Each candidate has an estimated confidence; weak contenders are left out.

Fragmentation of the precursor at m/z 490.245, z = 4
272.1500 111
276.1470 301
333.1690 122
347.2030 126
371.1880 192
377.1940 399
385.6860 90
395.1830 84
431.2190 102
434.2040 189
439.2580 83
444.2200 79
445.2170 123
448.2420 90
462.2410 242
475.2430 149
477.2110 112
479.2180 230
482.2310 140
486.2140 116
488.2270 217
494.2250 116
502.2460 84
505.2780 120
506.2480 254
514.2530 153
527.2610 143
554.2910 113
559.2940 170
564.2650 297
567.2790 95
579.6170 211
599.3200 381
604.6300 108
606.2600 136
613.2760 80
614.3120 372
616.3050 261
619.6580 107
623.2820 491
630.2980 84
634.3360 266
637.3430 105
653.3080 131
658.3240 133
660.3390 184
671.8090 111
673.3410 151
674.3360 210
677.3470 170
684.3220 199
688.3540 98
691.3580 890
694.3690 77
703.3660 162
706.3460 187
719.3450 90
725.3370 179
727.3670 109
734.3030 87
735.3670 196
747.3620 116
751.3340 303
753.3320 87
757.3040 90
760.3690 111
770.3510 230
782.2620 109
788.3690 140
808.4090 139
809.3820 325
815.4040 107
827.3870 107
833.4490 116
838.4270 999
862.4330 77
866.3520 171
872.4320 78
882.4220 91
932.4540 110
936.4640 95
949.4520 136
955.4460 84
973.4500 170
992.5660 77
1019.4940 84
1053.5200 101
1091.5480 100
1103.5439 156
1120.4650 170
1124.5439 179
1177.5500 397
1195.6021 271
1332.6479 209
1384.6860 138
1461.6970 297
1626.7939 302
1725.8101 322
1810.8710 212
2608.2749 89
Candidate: FGQGVHHAASQFGKETEK, 0.99
Monoisotopic mass: 1956.9442 Da
Explained intensity: 28%
Backbone bonds with an ion: 11 of 17
Protein match: Suprabasin (SBSN, Q6UWP8)
Peaks accounted for:
434.2040: ASQF internal
444.2200: b9-H2O++
475.2430: y8-NH3++
488.2270: y4-H2O
506.2480: y4
527.2610: y9++
604.6300: b17+++
634.3360: y5
658.3240: y12-NH3++
673.3410: y6-H2O
674.3360: y6-NH3
691.3580: y6
735.3670: y13++
838.4270: y7
949.4520: y8-NH3
1053.5200: y9
1124.5439: y10
1195.6021: y11
1332.6479: y12
1810.8710: y17

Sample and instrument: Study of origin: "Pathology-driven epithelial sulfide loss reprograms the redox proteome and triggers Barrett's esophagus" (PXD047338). This one is from Homo sapiens. The sample: material: esophageal biopsy. The proteins were cleaved with trypsin. The instrument was timsTOF Pro 2.